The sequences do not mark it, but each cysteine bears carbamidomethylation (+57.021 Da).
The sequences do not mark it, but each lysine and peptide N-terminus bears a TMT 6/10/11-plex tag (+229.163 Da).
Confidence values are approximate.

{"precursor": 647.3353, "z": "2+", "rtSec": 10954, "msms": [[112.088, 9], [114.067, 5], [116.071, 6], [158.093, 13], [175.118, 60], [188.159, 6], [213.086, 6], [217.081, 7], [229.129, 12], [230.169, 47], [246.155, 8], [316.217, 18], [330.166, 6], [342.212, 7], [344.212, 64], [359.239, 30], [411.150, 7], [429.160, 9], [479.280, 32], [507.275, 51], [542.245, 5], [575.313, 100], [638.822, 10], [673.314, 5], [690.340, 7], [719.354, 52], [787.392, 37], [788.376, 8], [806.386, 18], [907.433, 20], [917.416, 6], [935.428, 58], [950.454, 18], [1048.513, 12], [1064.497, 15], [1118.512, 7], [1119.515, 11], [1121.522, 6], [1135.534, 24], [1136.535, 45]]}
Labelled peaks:
y1 175.118
y2 246.155
y3 359.239
y5 575.313
y6 690.340
y7 787.392
y8 950.454
b1 344.212
b2 507.275
b4 719.354
b5 806.386
b6 935.428
b7 1048.513
y1-NH3 158.093
y2-NH3 229.129
y3-NH3 342.212
y6-NH3 673.314
b5-H2O 788.376
b6-H2O 917.416
a1 316.217
a2 479.280
a6 907.433
precursor-NH3^2 638.822
PD internal 213.086
SE internal 217.081
SEL internal 330.166
PDSE internal 429.160
PDSEL internal 542.245
imm R-NH3 112.088
whole tag 230.169
Rank 1: NYPDSELAR (prob. 99%)
Mods: only the fixed ones
Mass error: -0.2 ppm
Intensity explained: 85%
Bond coverage: 8 of 8
Protein match: EFHB C-terminal EF-hand domain-containing protein (CHLRE_18g749947v5, A0A2K3CNK8)
Residues: 84-92
Precursor neutral mass: 1292.656 Da
Residues whose order the peaks leave open: none

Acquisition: The biological material was derived from Chlamydomonas reinhardtii. Sample details: method: TMT 6-plex, Q Exactive Plus. Protein cleavage by trypsin. The spectra were recorded with HCD fragmentation.